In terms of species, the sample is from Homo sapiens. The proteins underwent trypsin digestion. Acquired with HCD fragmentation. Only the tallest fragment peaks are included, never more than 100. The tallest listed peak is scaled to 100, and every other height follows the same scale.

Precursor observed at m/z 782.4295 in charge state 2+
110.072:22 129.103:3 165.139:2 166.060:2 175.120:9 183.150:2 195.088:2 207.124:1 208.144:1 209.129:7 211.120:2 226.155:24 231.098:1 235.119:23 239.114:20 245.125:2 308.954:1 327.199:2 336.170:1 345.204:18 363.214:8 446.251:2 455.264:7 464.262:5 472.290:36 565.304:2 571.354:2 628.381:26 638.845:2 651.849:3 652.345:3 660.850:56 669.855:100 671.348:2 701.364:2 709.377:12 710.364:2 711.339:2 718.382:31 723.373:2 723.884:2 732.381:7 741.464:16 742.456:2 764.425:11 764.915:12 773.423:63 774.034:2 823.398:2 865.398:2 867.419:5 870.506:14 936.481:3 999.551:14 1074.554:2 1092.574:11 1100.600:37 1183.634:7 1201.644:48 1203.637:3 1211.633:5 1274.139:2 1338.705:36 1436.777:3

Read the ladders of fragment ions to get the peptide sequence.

Converting the precursor at m/z 782.4295 (2+) to neutral mass gives 1562.844 Da.

y series, C-terminal end first, starting from the mass of water plus a proton (19.018):
y1 175.120: +156.102 = R
y ion 472.290: +297.170 = a stretch of undetermined residues
y ion 571.354: +99.064 = V
y ion 628.381: +57.027 = G
y ion 741.464: +113.083 = L/I
y ion 870.506: +129.042 = E
y ion 999.551: +129.045 = E
y ion 1100.600: +101.049 = T
y ion 1201.644: +101.044 = T
y ion 1338.705: +137.061 = H
Whole peptide (MH+) minus the last y ion: 225.15 = a gap consistent with K + P

b ladder from the N-terminus, baseline proton = 1.007:
b2 226.155: +225.148 = a gap consistent with K + P
b3 363.214: +137.059 = H
b4 464.262: +101.048 = T
b5 565.304: +101.042 = T
b7 823.398: +258.094 = possibly E + E
b8 936.481: +113.083 = L/I
b ion 1092.574: +156.093 = a gap consistent with R, or G + V

What the steps support is [gap 225.148]HTTEELGV[gap 297.170]R; they leave the rest open. Any L could be I.

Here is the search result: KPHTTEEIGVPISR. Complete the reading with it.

Gap 225.148 -> KP (225.148)
Gap 297.170 -> PIS (297.169)
Calculated mass 1562.842 Da; observed 1562.844 Da.

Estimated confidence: firm
Matched peaks: {"175.12": "y1 +R", "472.29": "y4 +PIS", "571.35": "y5 +V", "628.38": "y6 +G", "741.46": "y7 +I", "870.51": "y8 +E", "999.55": "y9 +E", "1100.60": "y10 +T", "1201.64": "y11 +T", "1338.71": "y12 +H", "669.86": "y12(2+)", "718.38": "y13(2+) +P", "226.16": "b2 +KP", "363.21": "b3 +H", "464.26": "b4 +T", "565.30": "b5 +T", "823.40": "b7 +EE", "936.48": "b8 +I", "1092.57": "b10 +GV", "245.13": "y2-NH3", "455.26": "y4-NH3", "1183.63": "y11-H2O", "660.85": "y12-H2O(2+)", "709.38": "y13-H2O(2+)", "208.14": "b2-H2O", "209.13": "b2-NH3", "345.20": "b3-H2O", "446.25": "b4-H2O", "1074.55": "b10-H2O", "773.42": "precursor-H2O(2+)", "207.12": "PH-CO internal", "211.12": "HT-CO internal", "231.10": "TE internal", "235.12": "PH internal", "239.11": "HT internal", "336.17": "PHT internal", "110.07": "Imm-H"}